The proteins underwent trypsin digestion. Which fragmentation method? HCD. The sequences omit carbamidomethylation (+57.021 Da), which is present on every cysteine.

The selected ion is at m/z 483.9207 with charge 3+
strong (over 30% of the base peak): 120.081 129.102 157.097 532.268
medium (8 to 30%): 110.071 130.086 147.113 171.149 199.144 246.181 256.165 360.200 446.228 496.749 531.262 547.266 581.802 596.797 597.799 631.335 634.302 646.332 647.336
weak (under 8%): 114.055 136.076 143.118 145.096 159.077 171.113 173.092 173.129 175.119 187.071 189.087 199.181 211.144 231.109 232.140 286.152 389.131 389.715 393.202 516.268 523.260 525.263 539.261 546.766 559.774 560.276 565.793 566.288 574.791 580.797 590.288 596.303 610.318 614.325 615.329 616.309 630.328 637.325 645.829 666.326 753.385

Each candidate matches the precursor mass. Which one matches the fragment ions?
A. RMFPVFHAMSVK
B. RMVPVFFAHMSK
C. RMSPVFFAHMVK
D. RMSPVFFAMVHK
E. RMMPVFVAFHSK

Selected: A, RMFPVFHAMSVK.

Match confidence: 98%
Assignments: 147.113 -> y1, 246.181 -> y2, 581.802 -> y10^2, 647.336 -> y11^2, 532.268 -> b4, 631.335 -> b5, 389.715 -> b6^2, 129.102 -> y1-H2O, 130.086 -> y1-NH3, 110.071 -> imm(H), 120.081 -> imm(F)